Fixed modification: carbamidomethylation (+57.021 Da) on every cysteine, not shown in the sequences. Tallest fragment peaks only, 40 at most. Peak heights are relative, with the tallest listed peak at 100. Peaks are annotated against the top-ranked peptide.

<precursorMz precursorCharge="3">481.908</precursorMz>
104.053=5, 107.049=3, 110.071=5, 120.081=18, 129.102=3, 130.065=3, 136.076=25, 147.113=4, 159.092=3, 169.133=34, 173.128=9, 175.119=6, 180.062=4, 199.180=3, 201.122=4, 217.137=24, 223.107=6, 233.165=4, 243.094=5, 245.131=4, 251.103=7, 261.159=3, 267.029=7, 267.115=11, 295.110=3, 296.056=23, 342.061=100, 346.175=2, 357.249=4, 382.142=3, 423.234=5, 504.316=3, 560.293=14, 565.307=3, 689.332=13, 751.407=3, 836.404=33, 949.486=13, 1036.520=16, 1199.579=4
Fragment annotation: y1+ +R 175.119 | y3+ +TF 423.234 | y4+ +H 560.293 | y5+ +E 689.332 | y6+ +F 836.404 | y7+ +I 949.486 | y8+ +S 1036.520 | y8+++ 346.175 | y9+ +Y 1199.579 | b2+ +IM 245.131 | a2+ 217.137 | int(SI-CO) 173.128 | int(SI) 201.122 | int(YS-CO) 223.107 | int(IF-CO) 233.165 | int(YS) 251.103 | int(IF) 261.159 | int(MY-CO) 267.115 | int(MY) 295.110 | int(MYS) 382.142 | imm. M 104.053 | imm. H 110.071 | imm. F 120.081 | imm. Y 136.076
Suggested sequence: IMYSIFEHTFR
Estimated probability: 99%
Chemical formula: C68H98N16O17S
Matched intensity: 54%
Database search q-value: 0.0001
Protein match: Glycine--tRNA ligase (gars1, A0AB13A8A7)
Position in protein: 594-604
Species: Danio rerio
Order taken from the database: I1-M2, T9-F10

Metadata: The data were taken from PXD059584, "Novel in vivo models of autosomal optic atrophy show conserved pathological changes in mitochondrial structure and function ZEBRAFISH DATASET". Source organism: Danio rerio. Sample conditions: material: larval heads. Protease used: trypsin. These spectra were measured on Q Exactive. Fragments with a clear isotope pattern were recalculated as singly charged ions.